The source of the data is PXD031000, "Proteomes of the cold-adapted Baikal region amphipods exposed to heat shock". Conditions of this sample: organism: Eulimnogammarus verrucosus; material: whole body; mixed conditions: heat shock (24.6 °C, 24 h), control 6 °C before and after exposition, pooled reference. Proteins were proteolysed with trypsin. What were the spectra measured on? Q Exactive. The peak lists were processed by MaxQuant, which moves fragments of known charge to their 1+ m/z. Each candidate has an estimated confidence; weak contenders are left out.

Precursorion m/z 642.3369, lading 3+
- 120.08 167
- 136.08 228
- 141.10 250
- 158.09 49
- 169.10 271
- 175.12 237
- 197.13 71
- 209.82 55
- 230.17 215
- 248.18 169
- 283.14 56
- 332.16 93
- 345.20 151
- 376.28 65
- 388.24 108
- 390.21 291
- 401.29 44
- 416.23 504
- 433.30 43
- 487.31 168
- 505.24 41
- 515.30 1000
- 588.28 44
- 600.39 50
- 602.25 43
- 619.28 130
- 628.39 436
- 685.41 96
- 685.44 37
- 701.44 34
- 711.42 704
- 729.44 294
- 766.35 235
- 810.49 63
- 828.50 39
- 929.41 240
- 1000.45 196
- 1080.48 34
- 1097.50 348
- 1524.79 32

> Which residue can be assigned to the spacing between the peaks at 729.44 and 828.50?
Delta = 99.06; match: valine (V) (residue mass 99.07).

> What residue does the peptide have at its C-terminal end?
The residue is arginine (R).

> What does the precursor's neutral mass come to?
1923.989 Da, obtained as 3 × (m/z − 1.00728).

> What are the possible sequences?
[TMT6plex]-DAVITVPAYFNDSQR
P(correct): 0.99
Other contenders: none in contention

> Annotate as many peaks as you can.
y1 (175.12), y3 (390.21), y4 (505.24), y5 (619.28), y6 (766.35), y7 (929.41), y8 (1000.45), y9 (1097.50), b1 (345.20), b2 (416.23), b3 (515.30), b4 (628.39), b5 (729.44), b6 (828.50), y1-NH3 (158.09), y5-NH3 (602.25), y9-NH3 (1080.48), b5-H2O (711.42), b6-H2O (810.49), a2 (388.24), a3 (487.31), a4 (600.39), a5 (701.44), internal PA-CO (141.10), internal PA (169.10), internal VP (197.13), internal PAY (332.16), imm(F) (120.08), imm(Y) (136.08), whole tag (230.17)

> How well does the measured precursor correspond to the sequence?
The m/z should be 642.3371 in theory, so the error is -0.2 ppm.

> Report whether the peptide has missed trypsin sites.
The peptide contains none.